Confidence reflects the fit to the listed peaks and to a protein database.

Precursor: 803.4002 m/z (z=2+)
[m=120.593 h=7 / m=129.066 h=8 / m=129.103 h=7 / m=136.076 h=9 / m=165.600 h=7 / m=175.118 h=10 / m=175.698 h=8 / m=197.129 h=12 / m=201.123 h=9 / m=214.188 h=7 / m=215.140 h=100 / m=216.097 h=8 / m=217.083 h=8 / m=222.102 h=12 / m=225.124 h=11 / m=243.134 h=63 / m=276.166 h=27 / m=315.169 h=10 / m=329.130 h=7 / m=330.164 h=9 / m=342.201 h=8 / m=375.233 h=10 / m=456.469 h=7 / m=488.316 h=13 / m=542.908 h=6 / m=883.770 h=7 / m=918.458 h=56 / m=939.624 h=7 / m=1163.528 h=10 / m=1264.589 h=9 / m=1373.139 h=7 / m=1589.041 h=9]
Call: EIVTNMSNNDLVTR (0.99)
Modified residues: none; Calculated monoisotopic mass: 1604.7828 Da; Mass error: +1.9 ppm; Explained intensity: 66%; Backbone bonds with an ion: 7 of 13; From protein: Pyrroloquinoline quinone-dependent pyranose dehydrogenase beta-propeller domain-containing protein (SMACR_09305, A0A8S8ZWW0); Species: Sordaria macrospora
Assignments: 175.118 [y1]; 276.166 [y2]; 375.233 [y3]; 488.316 [y4]; 918.458 [y8]; 1264.589 [y11]; 243.134 [b2]; 342.201 [b3]; 225.124 [b2-H2O]; 215.140 [a2]; 201.123 [internal VT]; 216.097 [internal TN]

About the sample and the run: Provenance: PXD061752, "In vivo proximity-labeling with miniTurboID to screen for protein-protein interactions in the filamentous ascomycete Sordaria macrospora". The sample analysed here came from Sordaria macrospora. Recorded for this sample: material: mycelium, biotin affinity-enriched proteins; medium: Biomalt maize medium. The protease here was trypsin. The instrument was Q Exactive HF. These are deconvoluted peaks, so an ion of higher charge, the precursor included, can appear at its 1+ m/z.